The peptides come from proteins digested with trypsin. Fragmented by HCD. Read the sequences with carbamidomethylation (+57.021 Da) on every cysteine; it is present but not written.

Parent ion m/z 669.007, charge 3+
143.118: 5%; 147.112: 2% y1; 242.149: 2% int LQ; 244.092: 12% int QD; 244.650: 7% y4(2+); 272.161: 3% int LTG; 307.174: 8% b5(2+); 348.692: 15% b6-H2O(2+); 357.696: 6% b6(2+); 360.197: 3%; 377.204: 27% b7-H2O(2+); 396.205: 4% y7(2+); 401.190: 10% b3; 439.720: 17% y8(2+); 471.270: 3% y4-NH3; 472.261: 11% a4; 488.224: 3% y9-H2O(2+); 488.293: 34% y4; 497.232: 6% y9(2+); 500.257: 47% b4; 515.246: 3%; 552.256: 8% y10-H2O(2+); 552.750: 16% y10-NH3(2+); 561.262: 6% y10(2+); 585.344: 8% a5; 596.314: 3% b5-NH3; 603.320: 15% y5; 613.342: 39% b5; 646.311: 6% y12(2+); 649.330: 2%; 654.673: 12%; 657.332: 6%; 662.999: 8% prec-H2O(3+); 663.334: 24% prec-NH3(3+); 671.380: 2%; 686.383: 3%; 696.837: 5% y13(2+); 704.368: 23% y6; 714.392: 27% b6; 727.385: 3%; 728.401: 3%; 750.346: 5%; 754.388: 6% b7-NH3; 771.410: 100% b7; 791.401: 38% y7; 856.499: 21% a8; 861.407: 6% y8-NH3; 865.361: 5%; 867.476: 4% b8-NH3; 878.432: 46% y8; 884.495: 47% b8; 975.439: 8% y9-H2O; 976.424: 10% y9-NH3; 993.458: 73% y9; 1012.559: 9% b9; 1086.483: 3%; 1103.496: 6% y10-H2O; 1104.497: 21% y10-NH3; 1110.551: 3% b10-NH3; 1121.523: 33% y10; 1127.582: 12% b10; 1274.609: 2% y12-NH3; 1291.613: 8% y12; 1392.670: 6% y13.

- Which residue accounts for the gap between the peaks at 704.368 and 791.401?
  A residue mass of 87.032, that of serine (S), matches the observed gap of 87.033.

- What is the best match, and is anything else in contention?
  (+43.01)-RSNVLTGLQDSSTDNRAK [very strong]

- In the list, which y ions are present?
  y1, y4, y5, y6, y7, y8, y9, y10, y12 and y13.

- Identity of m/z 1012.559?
  Ion b9 is the peak at m/z 1012.559: the first 9 residues (RSNVLTGLQ), charge 1+.

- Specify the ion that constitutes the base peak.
  The ion at m/z 771.410 is b7, corresponding to the first 7 residues (RSNVLTG), charge 1+.

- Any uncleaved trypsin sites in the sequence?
  2; cleavage was missed after R1 and R16.